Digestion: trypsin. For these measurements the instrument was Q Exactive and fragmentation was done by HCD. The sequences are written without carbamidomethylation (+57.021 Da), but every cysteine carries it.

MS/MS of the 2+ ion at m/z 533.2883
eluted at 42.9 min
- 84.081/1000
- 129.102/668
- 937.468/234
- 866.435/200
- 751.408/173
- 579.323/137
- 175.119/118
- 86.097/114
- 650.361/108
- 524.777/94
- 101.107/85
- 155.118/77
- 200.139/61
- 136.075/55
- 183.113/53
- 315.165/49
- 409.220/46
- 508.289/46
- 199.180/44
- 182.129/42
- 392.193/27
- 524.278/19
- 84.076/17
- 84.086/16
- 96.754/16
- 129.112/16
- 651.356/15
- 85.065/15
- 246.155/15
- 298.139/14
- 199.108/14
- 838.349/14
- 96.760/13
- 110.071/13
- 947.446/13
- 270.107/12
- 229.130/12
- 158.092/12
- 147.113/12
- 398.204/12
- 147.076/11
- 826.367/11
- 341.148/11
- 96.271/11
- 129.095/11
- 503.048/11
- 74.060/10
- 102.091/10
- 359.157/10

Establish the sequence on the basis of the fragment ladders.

The precursor appears at m/z 533.2883 with charge 2+; its neutral mass is 1064.562 Da.

y ladder from the C-terminus, baseline water + proton = 19.018:
y1 175.119: +156.101 = R
y2 246.155: +71.036 = A
y3 409.220: +163.065 = Y
y4 508.289: +99.069 = V
y5 579.323: +71.034 = A
y6 650.361: +71.038 = A
y7 751.408: +101.047 = T
y8 866.435: +115.027 = D
y9 937.468: +71.033 = A
From the last y ion to the intact peptide (MH+): 128.10 = K

The b-ion series, read from the N-terminus, with a start of 1.007 (one proton):
b2 200.139: +199.132 = perhaps A + K (order unknown)
b3 315.165: +115.026 = D

This spectrum was matched to KADTAAVYAR, which has a computed mass of 1064.561 Da.

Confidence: confident
Explained peaks: imm K-NH3 at 84.081; y9 at 937.468; y8 at 866.435; y7 at 751.408; y5 at 579.323; y1 at 175.119; y6 at 650.361; precursor-NH3 2+ at 524.777; a1 at 101.107; b2 at 200.139; imm Y at 136.075; b2-NH3 at 183.113; b3 at 315.165; y3 at 409.220; y4 at 508.289; b2-H2O at 182.129; y3-NH3 at 392.193; precursor-H2O 2+ at 524.278; imm R at 129.112; y2 at 246.155; b3-NH3 at 298.139; y2-NH3 at 229.130; y1-NH3 at 158.092; b4-H2O at 398.204; imm T at 74.060; int(ADTA) at 359.157